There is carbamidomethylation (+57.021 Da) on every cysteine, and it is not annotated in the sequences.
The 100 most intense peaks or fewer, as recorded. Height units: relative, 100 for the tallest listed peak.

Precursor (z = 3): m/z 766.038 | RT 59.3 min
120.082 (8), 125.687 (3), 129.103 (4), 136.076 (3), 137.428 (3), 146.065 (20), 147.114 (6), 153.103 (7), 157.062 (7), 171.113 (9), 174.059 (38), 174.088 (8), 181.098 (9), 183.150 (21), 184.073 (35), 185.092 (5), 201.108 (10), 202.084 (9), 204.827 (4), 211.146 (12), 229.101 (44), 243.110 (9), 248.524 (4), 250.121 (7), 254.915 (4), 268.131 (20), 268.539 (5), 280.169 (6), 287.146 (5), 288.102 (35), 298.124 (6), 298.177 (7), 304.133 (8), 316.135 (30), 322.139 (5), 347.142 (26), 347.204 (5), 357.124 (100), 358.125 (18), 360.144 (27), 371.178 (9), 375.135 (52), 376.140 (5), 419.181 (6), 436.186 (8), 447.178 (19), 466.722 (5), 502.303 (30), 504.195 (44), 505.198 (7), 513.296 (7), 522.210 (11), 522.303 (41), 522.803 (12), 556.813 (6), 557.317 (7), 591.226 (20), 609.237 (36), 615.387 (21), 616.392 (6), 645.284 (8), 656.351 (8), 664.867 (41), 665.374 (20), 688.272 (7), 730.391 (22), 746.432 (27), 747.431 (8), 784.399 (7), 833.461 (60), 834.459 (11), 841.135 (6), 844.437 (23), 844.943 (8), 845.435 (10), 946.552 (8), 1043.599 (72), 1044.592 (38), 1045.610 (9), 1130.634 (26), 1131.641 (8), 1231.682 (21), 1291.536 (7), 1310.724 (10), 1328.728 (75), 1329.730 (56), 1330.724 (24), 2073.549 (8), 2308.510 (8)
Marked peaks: 147.114 is y1 +K, 502.303 is y4 +NQI, 615.387 is y5 +I, 746.432 is y6 +M, 833.461 is y7 +S, 946.552 is y8 +L, 1043.599 is y9 +P, 522.303 is y9++, 1130.634 is y10 +S, 1231.682 is y11 +T, 1328.728 is y12 +P, 664.867 is y12++, 730.391 is y13++ +M, 844.437 is y15++ +PM, 174.059 is b1 +(+42.01)-M, 288.102 is b2 +N, 375.135 is b3 +S, 522.210 is b4 +F, 609.237 is b5 +S, 129.103 is y1-H2O, 513.296 is y9-H2O++, 556.813 is y10-H2O++, 1310.724 is y12-H2O, 656.351 is y12-NH3++, 357.124 is b3-H2O, 504.195 is b4-H2O, 591.226 is b5-H2O, 688.272 is b6-H2O, 146.065 is a1, 347.142 is a3, 174.088 is int NS-CO, 183.150 is int PL-CO, 184.073 is int NS-H2O, 185.092 is int SP, 201.108 is int PM-CO, 202.084 is int NS, 211.146 is int PL, 229.101 is int PM, 243.110 is int NQ, 280.169 is int SPL-H2O, 298.124 is int SPM-H2O, 298.177 is int SPL, 304.133 is int SFS-H2O, 316.135 is int SPM, 322.139 is int SFS, 360.144 is int PMM, 436.186 is int NSFS, 447.178 is int SPMM, 120.082 is Imm-F, 358.125 is b3-H2O iso1, 376.140 is b3 iso1, 505.198 is b4-H2O iso1, 522.803 is y9++ iso1, 557.317 is y10-H2O++ iso1, 616.392 is y5 iso1, 665.374 is y12++ iso1, 747.431 is y6 iso1, 834.459 is y7 iso1, 844.943 is y15++ iso1, 1131.641 is y10 iso1, 1329.730 is y12 iso1, 1330.724 is y12 iso2
Top candidate: (+42.01)-MNSFSPMMPTSPLSMINQIK
Posterior probability: 0.99
Mods: acetylation on the N-terminus; Molecular formula: C99H162N24O30S4; Matched intensity: 86%; Organism: Homo sapiens; Order not fixed by the main ion series: P6-M7, N17-I19

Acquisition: The biological source of the sample is Homo sapiens. Ions fragmented via HCD.